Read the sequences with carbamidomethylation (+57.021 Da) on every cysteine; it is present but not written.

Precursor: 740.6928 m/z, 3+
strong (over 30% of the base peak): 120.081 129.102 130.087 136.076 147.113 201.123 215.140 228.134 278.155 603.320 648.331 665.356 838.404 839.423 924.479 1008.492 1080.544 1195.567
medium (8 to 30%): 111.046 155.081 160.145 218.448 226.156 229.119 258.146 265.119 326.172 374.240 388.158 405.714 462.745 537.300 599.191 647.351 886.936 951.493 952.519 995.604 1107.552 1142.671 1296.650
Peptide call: YELREFLEDTCVQYVQK
ID confidence: 99%
Lower-ranked matches: none found
Formula: C99H150N24O32S; Calculated monoisotopic mass: 2219.0569 Da; Mass error: -0.1 ppm; Matched intensity: 52%; Bonds covered: 9 of 16; Protein match: Endothelial protein C receptor (PROCR, Q9UNN8); Residues: 176-192; Protein's organism: Homo sapiens; Neutral mass: 2219.057 Da; Order not shown by the fragments: Y1-F6, C11-V12, V15-Q16
Fragment matches:
  120.081 immonium F
  129.102 y1-H2O
  130.087 y1-NH3
  136.076 immonium Y
  147.113 y1
  228.134 int(VQ)
  258.146 y2-NH3
  265.119 a2
  374.240 y3
  537.300 y4
  648.331 y5-NH3
  665.356 y5
  838.404 b6
  924.479 y7
  951.493 b7
  1008.492 y8-NH3
  1080.544 b8
  1195.567 b9

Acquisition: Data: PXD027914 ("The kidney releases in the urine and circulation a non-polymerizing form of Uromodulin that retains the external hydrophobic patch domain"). Sample species: Homo sapiens. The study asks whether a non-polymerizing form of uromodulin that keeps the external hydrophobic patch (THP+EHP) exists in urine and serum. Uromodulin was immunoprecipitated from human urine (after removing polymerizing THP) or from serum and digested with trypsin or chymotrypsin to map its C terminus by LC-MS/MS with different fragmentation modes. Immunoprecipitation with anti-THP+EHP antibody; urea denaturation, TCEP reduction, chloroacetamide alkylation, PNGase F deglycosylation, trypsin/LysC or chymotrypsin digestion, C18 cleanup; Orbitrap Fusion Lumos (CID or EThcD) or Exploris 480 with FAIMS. Sample conditions: material: urine; method: Orbitrap Exploris 480, FAIMS 3 compensation voltages, 180 min gradient. Digestion was done with trypsin. Ion dissociation was performed by HCD.